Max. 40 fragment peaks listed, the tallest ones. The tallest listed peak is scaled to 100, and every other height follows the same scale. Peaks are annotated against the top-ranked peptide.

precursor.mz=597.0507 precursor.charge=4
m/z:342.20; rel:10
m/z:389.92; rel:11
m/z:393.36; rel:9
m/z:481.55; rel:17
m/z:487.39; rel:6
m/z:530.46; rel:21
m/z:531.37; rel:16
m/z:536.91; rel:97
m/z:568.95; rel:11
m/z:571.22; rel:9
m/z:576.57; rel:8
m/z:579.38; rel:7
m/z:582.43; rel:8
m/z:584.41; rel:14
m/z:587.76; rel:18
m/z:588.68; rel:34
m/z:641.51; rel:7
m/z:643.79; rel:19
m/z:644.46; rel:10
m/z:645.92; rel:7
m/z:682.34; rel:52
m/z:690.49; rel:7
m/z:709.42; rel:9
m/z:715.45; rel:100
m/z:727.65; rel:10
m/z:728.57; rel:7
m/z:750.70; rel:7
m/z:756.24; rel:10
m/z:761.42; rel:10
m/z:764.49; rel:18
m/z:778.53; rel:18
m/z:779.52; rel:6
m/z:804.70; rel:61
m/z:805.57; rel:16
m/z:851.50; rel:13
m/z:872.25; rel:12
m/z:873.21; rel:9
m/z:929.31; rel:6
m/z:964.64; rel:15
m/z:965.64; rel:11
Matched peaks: 342.20: b(3); 389.92: b(7)(2+); 393.36: y(3); 487.39: y(8)(2+); 530.46: y(4); 536.91: y(14)(3+); 641.51: b(6); 645.92: y(11)(2+); 682.34: y(18)(3+); 715.45: y(19)(3+); 727.65: y(12)(2+); 750.70: b(14)(2+); 756.24: y(13)(2+); 761.42: b(7)-NH3; 778.53: b(7); 779.52: b(7) 13C; 804.70: y(14)(2+); 872.25: b(16)(2+)
Proposed peptides:
  NKVDAIHPGYGFLSENIHFAR (prob. 0.90)
Elemental formula: C109H161N31O30; Theoretical neutral mass: 2384.2026 Da; Bond coverage: 12 of 20; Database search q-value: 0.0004; Measured neutral mass: 2384.174 Da; Residues whose order the peaks leave open: N1-K2, D4-I6, G11-L13, E15-N16, F19-R21

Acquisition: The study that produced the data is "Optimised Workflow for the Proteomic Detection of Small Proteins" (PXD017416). Origin (species): Bacillus subtilis subsp. subtilis str. 168. Conditions of this sample: strain: 168 trp+; material: cells (intracellular proteins); extract: Arg-C digest; method: LTQ Orbitrap Elite, CID. Ions fragmented via CID. Fragments were measured at unit resolution, so match them within 0.5 m/z.